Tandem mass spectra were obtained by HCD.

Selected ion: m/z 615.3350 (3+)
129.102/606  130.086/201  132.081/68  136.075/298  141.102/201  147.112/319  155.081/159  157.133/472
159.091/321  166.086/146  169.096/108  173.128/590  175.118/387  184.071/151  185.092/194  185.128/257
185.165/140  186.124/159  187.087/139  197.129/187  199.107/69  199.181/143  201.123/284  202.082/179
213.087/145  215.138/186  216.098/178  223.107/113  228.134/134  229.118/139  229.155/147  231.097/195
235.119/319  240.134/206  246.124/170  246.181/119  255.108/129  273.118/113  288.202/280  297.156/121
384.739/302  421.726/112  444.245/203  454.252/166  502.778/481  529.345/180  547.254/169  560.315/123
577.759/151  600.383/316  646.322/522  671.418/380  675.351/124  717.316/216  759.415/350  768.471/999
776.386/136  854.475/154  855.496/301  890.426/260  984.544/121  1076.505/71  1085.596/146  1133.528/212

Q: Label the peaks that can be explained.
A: 175.12 (y1), 288.20 (y2), 529.35 (y4), 600.38 (y5), 671.42 (y6), 768.47 (y7), 384.74 (y7^2), 855.50 (y8), 984.54 (y9), 1085.60 (y10), 547.25 (b5), 646.32 (b6), 240.13 (b2-18), 421.73 (b8-18^2)

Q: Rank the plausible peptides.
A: KEASMVITESPAALQLR
Match probability: 99%

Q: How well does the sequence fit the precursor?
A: The mass error is -2.3 ppm, as the calculated m/z is 615.3364.